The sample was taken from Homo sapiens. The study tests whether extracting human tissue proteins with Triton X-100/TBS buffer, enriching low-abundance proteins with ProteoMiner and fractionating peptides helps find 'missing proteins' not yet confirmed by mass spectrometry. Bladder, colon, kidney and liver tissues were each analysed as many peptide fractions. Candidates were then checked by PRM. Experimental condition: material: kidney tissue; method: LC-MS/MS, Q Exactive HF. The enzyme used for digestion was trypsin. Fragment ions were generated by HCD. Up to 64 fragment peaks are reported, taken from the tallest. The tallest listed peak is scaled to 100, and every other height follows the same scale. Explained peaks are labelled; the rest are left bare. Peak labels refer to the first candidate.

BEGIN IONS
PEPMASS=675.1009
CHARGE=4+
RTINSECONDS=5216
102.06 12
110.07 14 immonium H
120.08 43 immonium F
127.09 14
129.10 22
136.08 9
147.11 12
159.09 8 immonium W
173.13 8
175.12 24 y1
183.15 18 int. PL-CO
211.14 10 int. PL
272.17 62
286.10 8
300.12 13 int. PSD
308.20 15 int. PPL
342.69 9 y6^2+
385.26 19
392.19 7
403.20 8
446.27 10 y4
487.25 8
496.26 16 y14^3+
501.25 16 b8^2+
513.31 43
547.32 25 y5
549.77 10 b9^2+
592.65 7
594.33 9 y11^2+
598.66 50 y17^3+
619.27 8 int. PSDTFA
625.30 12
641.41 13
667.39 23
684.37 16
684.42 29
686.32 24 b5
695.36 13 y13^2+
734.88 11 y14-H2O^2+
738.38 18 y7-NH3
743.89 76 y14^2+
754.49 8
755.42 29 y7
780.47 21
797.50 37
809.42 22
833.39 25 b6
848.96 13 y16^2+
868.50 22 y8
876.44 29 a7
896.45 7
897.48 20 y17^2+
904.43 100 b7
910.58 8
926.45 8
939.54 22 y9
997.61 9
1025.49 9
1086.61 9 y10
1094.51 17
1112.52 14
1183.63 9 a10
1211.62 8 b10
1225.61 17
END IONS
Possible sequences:
1) LDRWDFAPPLPSDTFALAHTATVR (firm)
PTMs: none
Precursor error: +1.3 ppm
Bond coverage: 16 of 23
Species: Homo sapiens
Neutral mass: 2696.374 Da